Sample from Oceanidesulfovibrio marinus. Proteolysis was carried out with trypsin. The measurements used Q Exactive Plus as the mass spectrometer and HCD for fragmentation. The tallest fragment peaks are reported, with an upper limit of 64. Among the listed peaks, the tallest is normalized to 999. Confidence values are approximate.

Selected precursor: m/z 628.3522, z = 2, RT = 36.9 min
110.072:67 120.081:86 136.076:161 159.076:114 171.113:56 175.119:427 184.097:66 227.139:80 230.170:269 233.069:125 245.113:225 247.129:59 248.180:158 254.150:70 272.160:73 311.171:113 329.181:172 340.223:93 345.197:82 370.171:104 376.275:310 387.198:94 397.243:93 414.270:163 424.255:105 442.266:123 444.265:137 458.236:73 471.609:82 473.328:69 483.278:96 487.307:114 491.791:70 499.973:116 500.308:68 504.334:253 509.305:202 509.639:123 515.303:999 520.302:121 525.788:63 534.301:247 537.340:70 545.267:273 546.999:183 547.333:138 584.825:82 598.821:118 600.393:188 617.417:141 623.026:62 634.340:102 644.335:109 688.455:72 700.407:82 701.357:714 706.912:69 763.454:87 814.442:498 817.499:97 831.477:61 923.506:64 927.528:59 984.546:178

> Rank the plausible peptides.
* TGLGLLGVSAPDR (99%)

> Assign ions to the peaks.
175.119 y1; 387.198 y3; 458.236 y4; 545.267 y5; 644.335 y6; 701.357 y7; 814.442 y8; 927.528 y9; 984.546 y10; 159.076 b2; 272.160 b3; 329.181 b4; 442.266 b5; 370.171 y3-NH3; 254.150 b3-H2O; 311.171 b4-H2O; 424.255 b5-H2O; 537.340 b6-H2O; 414.270 a5

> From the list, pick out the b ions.
b2, b3, b4 and b5.

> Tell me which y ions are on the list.
y1, y3, y4, y5, y6, y7, y8, y9 and y10.